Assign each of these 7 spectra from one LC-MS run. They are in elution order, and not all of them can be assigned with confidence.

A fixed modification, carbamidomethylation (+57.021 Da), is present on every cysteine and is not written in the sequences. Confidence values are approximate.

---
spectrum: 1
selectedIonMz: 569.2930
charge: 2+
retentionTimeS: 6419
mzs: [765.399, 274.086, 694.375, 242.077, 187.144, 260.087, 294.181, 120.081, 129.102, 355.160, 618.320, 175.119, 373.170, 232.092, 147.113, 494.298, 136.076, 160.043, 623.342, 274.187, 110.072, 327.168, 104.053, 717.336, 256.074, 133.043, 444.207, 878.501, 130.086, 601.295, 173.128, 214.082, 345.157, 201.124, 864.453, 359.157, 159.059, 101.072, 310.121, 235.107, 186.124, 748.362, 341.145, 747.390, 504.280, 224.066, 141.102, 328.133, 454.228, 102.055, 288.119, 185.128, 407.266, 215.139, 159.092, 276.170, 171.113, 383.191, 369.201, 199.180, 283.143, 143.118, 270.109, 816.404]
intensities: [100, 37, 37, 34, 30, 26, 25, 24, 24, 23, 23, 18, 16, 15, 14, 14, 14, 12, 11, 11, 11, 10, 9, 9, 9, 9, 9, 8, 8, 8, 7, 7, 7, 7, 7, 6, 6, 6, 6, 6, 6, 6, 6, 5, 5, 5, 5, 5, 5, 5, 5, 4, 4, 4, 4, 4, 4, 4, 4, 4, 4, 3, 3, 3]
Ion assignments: {"y1 +K": 147.113, "y2 +F": 294.181, "y3 +I": 407.266, "y4 +S": 494.298, "y5 +E": 623.342, "y6 +A": 694.375, "y7 +A": 765.399, "y8 +L": 878.501, "b3 +[Formyl]-SGS": 260.087, "b4 +L": 373.170, "b5 +A": 444.207, "y1-H2O": 129.102, "y1-NH3": 130.086, "y2-H2O": 276.170, "y7-H2O": 747.390, "b3-H2O": 242.077, "b4-H2O": 355.160, "a3": 232.092, "int. SL-CO": 173.128, "int. LA": 185.128, "int. SL": 201.124, "int. AES-H2O": 270.109, "int. AES": 288.119, "int. AAES": 359.157, "immonium E": 102.055, "immonium F": 120.081}
Match: [Formyl]-SGSLAAESIFK - 75%; alternatively SGS[Formyl]LAAESIFK - 10%
From protein: Electron transfer flavoprotein-ubiquinone oxidoreductase, mitochondrial (Etfdh, Q921G7)
Protein positions: 405-415

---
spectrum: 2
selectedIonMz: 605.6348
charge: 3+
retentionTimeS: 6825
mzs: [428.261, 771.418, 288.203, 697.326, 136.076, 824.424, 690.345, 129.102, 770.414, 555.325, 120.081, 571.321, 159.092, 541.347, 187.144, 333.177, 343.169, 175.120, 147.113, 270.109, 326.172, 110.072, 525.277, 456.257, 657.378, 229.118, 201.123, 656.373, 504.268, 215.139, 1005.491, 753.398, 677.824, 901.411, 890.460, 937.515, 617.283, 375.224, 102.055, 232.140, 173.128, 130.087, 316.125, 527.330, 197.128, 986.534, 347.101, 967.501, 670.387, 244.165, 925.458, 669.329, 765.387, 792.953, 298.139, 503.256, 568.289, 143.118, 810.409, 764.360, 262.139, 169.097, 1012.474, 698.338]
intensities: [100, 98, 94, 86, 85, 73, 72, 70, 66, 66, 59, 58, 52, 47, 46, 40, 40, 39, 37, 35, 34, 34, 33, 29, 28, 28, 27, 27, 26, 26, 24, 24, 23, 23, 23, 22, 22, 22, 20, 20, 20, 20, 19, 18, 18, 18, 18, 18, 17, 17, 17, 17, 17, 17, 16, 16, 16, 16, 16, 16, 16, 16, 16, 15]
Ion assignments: {"y1 +K": 147.113, "y2 +S[Formyl]": 262.139, "y3 +I": 375.224, "y4 +E": 504.268, "y5 +W": 690.345, "y7 +SL": 890.460, "y8 +D": 1005.491, "y8++": 503.256, "b6": 568.289, "b7 +E": 697.326, "b8 +I": 810.409, "b10 +DS": 1012.474, "y1-H2O": 129.102, "y1-NH3": 130.087, "a7": 669.329, "int. PAE": 298.139, "immonium E": 102.055, "immonium W": 159.092}
Match: GDARPAEIDSLWEIS[Formyl]K - 90%
Theoretical neutral mass: 1813.8846 Da
Cleavages seen: 10 of 15
From protein: NADH dehydrogenase [ubiquinone] flavoprotein 1, mitochondrial (Ndufv1, Q91YT0)
Protein positions: 402-417

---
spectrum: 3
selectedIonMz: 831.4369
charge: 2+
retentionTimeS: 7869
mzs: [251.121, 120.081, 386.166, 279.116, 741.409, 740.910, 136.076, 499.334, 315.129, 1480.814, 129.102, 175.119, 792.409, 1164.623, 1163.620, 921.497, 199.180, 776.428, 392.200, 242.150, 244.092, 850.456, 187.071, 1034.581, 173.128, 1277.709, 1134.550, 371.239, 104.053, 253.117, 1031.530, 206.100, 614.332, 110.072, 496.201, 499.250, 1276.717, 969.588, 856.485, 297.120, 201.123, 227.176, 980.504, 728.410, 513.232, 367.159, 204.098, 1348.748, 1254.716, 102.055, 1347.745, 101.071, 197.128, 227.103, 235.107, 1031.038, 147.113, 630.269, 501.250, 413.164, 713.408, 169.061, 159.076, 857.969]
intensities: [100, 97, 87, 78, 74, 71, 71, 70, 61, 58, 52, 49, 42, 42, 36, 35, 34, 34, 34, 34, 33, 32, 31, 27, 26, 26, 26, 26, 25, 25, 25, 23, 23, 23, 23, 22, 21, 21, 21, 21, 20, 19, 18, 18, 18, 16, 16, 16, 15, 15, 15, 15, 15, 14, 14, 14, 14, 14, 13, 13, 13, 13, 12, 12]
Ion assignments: {"y1 +R": 175.119, "y3 +YY": 501.250, "y4 +L": 614.332, "y5 +V": 713.408, "y6 +H": 850.456, "y7 +A": 921.497, "y8 +L": 1034.581, "y9 +E": 1163.620, "y10 +L": 1276.717, "y11 +A": 1347.745, "b2 +[Formyl]-SA": 187.071, "b3 +Q": 315.129, "b4 +A": 386.166, "b5 +L": 499.250, "b2-H2O": 169.061, "b3-H2O": 297.120, "b10-NH3": 1031.530, "a2": 159.076, "immonium Q": 101.071, "immonium E": 102.055, "immonium H": 110.072, "immonium Y": 136.076, "y9 13C": 1164.623, "y11 13C": 1348.748}
Match: [Formyl]-SAQALELAHVLYYR - 80%; alternatively S[Formyl]AQALELAHVLYYR - 10%
From protein: Transmembrane protein 143 (Tmem143, Q8VD26)
Protein positions: 329-342

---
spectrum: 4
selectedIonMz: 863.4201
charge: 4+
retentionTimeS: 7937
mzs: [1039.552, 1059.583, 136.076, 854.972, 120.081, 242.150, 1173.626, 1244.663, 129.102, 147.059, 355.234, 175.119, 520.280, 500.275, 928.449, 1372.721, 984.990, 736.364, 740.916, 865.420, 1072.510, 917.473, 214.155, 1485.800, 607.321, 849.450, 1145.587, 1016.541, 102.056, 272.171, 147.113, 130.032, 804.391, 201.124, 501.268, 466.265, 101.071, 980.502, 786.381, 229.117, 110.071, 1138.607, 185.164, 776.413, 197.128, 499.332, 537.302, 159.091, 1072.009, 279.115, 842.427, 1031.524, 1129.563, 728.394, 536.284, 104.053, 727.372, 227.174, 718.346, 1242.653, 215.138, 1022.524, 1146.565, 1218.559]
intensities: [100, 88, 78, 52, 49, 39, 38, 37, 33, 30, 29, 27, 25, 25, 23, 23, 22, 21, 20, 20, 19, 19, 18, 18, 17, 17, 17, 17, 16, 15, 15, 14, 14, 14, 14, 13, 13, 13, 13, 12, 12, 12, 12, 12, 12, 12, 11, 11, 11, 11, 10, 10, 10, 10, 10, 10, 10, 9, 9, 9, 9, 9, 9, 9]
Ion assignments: {"y1 +R": 175.119, "y4 +PVE": 500.275, "y9": 1039.552, "y9++": 520.280, "y10 +V": 1138.607, "y12++ +EW": 727.372, "y14++ +SE[Methyl]": 842.427, "y18++": 1072.009, "b3 +IGA": 242.150, "b9": 804.391, "b10 +L": 917.473, "b11 +V": 1016.541, "b12 +E": 1145.587, "y9-NH3": 1022.524, "b9-H2O": 786.381, "a3": 214.155, "immonium E": 102.056, "immonium Y": 136.076, "immonium W": 159.091, "y18++ 13C": 1072.510}
Match: IGAGGIDGYLVEYCLEGSE[Methyl]EWVPANKEPVER - 20%; alternatively IGAGGIDGYLVE[Methyl]YCLEGSEEWVPANKEPVER - 10%

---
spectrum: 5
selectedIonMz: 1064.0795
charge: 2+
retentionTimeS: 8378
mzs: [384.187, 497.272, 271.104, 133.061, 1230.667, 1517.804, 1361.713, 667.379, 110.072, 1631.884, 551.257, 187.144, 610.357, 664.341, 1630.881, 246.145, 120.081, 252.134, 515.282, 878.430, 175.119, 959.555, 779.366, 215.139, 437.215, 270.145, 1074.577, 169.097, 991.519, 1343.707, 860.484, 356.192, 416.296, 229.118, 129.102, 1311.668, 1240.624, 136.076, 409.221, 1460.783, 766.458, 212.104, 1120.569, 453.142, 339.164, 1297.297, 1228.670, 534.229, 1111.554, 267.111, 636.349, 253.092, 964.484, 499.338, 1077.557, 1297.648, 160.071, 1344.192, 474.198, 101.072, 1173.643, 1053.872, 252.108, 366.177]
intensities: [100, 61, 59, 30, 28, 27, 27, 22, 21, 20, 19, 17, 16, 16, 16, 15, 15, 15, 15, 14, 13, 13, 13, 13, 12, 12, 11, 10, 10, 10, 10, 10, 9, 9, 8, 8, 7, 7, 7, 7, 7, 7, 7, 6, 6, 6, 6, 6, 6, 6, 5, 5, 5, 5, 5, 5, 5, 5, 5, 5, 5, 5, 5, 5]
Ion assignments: {"y1 +R": 175.119, "y3 +IK": 416.296, "y7": 860.484, "y8 +V": 959.555, "y9 +D": 1074.577, "y10 +V": 1173.643, "y11 +G": 1230.667, "y12 +M": 1361.713, "y13 +V": 1460.783, "y14 +G": 1517.804, "y15 +L": 1630.881, "b2 +[Formyl]-NQ": 271.104, "b3 +L": 384.187, "b4 +I": 497.272, "b5 +L": 610.357, "b6 +G": 667.379, "b7 +V": 766.458, "y12-H2O": 1343.707, "b2-H2O": 253.092, "b3-H2O": 366.177, "a3": 356.192, "int. DI": 229.118, "immonium Q": 101.072, "y15 13C": 1631.884}
Match: [Formyl]-NQLILGVMGVDVSLEDIKR - 90%
Theoretical neutral mass: 2126.1405 Da
Cleavages seen: 13 of 18
From protein: Voltage-dependent calcium channel subunit alpha-2/delta-1 (Cacna2d1, O08532)
Protein positions: 481-499

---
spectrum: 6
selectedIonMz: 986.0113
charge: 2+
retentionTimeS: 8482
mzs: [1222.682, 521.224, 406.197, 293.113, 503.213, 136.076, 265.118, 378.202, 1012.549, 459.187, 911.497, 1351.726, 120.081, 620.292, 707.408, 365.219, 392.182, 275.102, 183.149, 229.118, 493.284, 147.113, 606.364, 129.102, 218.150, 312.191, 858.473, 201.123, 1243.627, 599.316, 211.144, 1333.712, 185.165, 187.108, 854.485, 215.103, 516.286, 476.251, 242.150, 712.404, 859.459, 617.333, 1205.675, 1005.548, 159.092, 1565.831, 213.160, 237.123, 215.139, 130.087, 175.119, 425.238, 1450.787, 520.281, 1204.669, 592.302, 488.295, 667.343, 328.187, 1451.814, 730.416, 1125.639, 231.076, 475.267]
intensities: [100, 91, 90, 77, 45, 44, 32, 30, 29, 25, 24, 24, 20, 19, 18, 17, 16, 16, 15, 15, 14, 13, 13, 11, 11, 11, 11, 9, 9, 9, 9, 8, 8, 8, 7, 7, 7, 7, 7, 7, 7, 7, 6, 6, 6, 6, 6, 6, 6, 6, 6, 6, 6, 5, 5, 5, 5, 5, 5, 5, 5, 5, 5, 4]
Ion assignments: {"y1 +K": 147.113, "y2 +A": 218.150, "y3 +F": 365.219, "y5 +LQ": 606.364, "y6 +T": 707.408, "y7 +F": 854.485, "y8 +G": 911.497, "y9 +T": 1012.549, "y10 +I": 1125.639, "y11 +P": 1222.682, "y12 +E": 1351.726, "y13 +V": 1450.787, "y14 +D": 1565.831, "b2 +[Formyl]-TY": 293.113, "b3 +L": 406.197, "b4 +D": 521.224, "b5 +V": 620.292, "y1-H2O": 129.102, "y1-NH3": 130.087, "y2-NH3": 201.123, "y4-H2O": 475.267, "y4-NH3": 476.251, "y11-H2O": 1204.669, "y12-H2O": 1333.712, "b2-H2O": 275.102, "b4-H2O": 503.213, "a2": 265.118, "a3": 378.202, "a5": 592.302, "int. PI-CO": 183.149, "int. DV-CO": 187.108, "int. PI": 211.144, "int. DV": 215.103, "int. IT": 215.139, "int. LD": 229.118, "int. LQ": 242.150, "int. PIT": 312.191, "int. LDV": 328.187, "int. YLD": 392.182, "int. PITGFT": 617.333, "immonium F": 120.081, "immonium Y": 136.076, "y11-H2O 13C": 1205.675}
Match: [Formyl]-TYLDVEPITGFTLQFAK - 85%; alternatively T[Formyl]YLDVEPITGFTLQFAK - 5%
Theoretical neutral mass: 1970.0037 Da
Cleavages seen: 14 of 16
From protein: Platelet glycoprotein 4 (Cd36, Q08857)
Protein positions: 369-385

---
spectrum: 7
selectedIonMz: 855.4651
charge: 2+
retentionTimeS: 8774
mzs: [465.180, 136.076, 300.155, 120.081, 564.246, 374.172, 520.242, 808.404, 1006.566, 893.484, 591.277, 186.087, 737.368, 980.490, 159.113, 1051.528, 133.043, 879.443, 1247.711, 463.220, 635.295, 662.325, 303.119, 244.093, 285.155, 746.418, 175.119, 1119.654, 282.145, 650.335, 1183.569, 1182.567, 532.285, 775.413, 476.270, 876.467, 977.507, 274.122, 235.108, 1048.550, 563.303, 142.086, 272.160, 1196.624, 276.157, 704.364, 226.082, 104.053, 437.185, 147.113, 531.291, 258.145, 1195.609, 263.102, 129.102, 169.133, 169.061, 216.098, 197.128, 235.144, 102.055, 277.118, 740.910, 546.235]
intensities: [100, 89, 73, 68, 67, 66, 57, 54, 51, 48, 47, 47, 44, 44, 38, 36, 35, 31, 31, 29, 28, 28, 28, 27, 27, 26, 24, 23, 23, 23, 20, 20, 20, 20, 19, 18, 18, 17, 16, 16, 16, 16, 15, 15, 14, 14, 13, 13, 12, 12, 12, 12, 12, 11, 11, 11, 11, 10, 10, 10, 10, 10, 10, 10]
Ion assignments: {"y1 +R": 175.119, "y4 +QQT": 532.285, "y6 +TL": 746.418, "y7 +F": 893.484, "y8 +L": 1006.566, "y9 +I": 1119.654, "y11 +GA": 1247.711, "b3 +[Formyl]-ASL": 300.155, "b4 +Y": 463.220, "b5 +G": 520.242, "b6 +A": 591.277, "b7 +I": 704.364, "y7-NH3": 876.467, "b2-H2O": 169.061, "b3-H2O": 282.145, "a3": 272.160, "immonium F": 120.081, "immonium Y": 136.076}
Match: [Formyl]-ASLYGAILFTLQQTR - 85%
Theoretical neutral mass: 1708.9148 Da
Cleavages seen: 9 of 14
From protein: Trimeric intracellular cation channel type A (Tmem38a, Q3TMP8)
Protein positions: 189-203

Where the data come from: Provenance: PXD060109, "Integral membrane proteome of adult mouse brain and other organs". Sample organism: Mus musculus. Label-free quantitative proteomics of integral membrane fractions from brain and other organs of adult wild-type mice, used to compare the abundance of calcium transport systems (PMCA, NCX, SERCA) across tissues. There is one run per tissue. The sample: genotype: wild type; material: skeletal muscle; extract: integral membrane fraction (carbonate-extracted); time: adult. Digestion enzyme: trypsin.